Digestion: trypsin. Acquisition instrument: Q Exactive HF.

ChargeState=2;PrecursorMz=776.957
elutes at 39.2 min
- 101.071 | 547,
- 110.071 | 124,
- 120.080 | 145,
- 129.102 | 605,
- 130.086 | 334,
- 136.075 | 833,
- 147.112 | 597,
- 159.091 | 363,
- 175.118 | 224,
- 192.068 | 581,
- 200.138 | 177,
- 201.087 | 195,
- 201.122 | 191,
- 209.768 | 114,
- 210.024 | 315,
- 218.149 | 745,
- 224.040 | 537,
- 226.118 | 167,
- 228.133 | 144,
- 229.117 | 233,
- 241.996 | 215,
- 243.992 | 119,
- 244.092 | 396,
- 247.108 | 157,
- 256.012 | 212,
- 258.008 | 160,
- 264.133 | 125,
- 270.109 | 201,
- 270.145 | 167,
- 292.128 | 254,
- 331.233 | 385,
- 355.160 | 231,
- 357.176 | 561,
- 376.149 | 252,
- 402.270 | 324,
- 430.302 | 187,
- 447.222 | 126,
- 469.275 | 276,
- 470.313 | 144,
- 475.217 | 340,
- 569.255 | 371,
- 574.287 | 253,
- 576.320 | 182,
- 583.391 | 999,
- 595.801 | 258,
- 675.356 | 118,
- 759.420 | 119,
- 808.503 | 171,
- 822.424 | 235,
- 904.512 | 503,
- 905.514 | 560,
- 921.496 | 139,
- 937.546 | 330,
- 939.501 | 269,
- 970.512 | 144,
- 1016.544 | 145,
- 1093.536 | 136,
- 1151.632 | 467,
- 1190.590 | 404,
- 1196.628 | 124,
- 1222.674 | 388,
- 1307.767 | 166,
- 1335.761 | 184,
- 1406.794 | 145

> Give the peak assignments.
147.112 y1 +K, 218.149 y2 +A, 331.233 y3 +L, 402.270 y4 +A, 970.512 y9, 470.313 b4, 583.391 b5 +L, 808.503 b7 +PQ, 937.546 b8 +E, 469.275 b8(2+), 1151.632 b10 +VD, 576.320 b10(2+), 1222.674 b11 +A, 1335.761 b12 +L, 1406.794 b13 +A, 129.102 y1-H2O, 130.086 y1-NH3, 200.138 y2-H2O, 201.122 y2-NH3, 1307.767 a12, 355.160 internal PQE, 357.176 internal QEV, 569.255 internal PQEVD, 101.071 imm Q

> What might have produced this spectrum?
RVTILPQEVDALAK (prob. 0.99)

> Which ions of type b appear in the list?
b4, b5, b7, b8, b10, b11, b12 and b13.

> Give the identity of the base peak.
m/z 583.391 is assigned as b5, that is, the first 5 residues (RVTIL), charge 1+.